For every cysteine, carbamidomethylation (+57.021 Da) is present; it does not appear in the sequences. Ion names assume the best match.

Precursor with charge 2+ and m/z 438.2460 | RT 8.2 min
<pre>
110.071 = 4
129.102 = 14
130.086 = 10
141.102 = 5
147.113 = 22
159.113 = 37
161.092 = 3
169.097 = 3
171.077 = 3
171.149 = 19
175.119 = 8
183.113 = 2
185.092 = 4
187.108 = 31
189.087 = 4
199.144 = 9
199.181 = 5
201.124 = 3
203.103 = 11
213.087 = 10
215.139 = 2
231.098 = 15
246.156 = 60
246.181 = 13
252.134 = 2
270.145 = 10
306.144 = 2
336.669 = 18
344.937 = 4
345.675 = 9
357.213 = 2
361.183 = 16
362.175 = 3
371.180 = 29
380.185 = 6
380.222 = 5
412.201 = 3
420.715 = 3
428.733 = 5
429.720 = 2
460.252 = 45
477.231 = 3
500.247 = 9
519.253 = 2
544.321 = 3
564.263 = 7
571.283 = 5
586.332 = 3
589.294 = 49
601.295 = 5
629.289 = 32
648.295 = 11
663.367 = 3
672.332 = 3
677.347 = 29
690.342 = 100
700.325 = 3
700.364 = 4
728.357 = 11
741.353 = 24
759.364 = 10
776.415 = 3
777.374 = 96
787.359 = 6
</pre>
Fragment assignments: 147.11 = y1; 477.23 = y4; 564.26 = y5; 677.35 = y6; 776.42 = y7; 199.14 = b2; 129.10 = y1-18; 130.09 = y1-17; 171.15 = a2
Putative IDs:
  VVLSSQDK (0.90)
PTMs: none; Calculated mass: 874.4760 Da; Explained intensity: 13%; Cleavages seen: 5 of 7; Order not fixed by the main ion series: S5-D7
Further peaks fit a co-eluting peptide: VSTEVDAR [z=2] - 175.12 = y1; 187.11 = b2; 246.16 = y2; 361.18 = y3; 460.25 = y4; 589.29 = y5; 690.34 = y6; 777.37 = y7

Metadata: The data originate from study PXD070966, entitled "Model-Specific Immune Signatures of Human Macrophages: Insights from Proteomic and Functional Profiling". Species of origin: Homo sapiens. Sample details: material: PBMC-derived macrophages; treatment: untreated; time: 48 h; medium: RPMI-1640 with 5% human serum and M-CSF. The protein sample was treated with trypsin for digestion. How were the spectra acquired? On Orbitrap Exploris 480, using HCD.